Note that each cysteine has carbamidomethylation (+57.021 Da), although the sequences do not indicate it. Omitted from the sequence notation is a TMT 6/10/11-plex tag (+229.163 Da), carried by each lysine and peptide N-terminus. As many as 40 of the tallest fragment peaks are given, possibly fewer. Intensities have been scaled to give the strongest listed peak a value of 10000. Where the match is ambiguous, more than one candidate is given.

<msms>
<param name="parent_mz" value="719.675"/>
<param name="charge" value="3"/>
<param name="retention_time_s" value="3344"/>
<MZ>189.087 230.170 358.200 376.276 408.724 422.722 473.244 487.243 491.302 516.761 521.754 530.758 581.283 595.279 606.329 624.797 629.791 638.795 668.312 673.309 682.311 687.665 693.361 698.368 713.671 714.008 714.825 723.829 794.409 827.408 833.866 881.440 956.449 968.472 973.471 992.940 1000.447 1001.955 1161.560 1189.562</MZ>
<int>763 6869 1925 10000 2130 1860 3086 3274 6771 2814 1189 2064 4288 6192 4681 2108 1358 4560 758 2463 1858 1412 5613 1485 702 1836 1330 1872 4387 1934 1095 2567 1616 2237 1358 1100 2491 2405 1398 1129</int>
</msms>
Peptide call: AREEEESESSTSDDK [99%]
Modifications: only the fixed ones
Share of listed intensity explained: 78%
Backbone bonds with an ion: 11 of 14
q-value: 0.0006
Source protein: Transcription termination factor 4, mitochondrial (MTERF4, Q7Z6M4)
Residues: 321-335
Protein's organism: Homo sapiens
Order taken from the database: A1-E4
Interpreted peaks:
internal ST 189.087
cleaved tag 230.170
b4(2+) 358.200
y1 376.276
b5(2+) 422.722
b6(2+) 487.243
y2 491.302
b7-H2O(2+) 521.754
b7(2+) 530.758
b8(2+) 595.279
y3 606.329
b9-H2O(2+) 629.791
b9(2+) 638.795
b10-H2O(2+) 673.309
b10(2+) 682.311
y4 693.361
b4-NH3 698.368
p-H2O(3+) 713.671
p-NH3(3+) 714.008
b11-H2O(2+) 723.829
y5 794.409
b5-NH3 827.408
b13(2+) 833.866
y6 881.440
b6-NH3 956.449
y7 968.472
b6 973.471
a8 1161.560
b8 1189.562

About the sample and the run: Sample origin: Homo sapiens. Conditions of this sample: material: lung tissue; clinical group: never-smoker lung adenocarcinoma without EGFR or ALK alteration; extract: tryptic peptides, high-pH reversed-phase fraction, global proteome; fraction: 12. The digest was prepared with trypsin. Fragmentation by HCD; spectra measured on Q Exactive.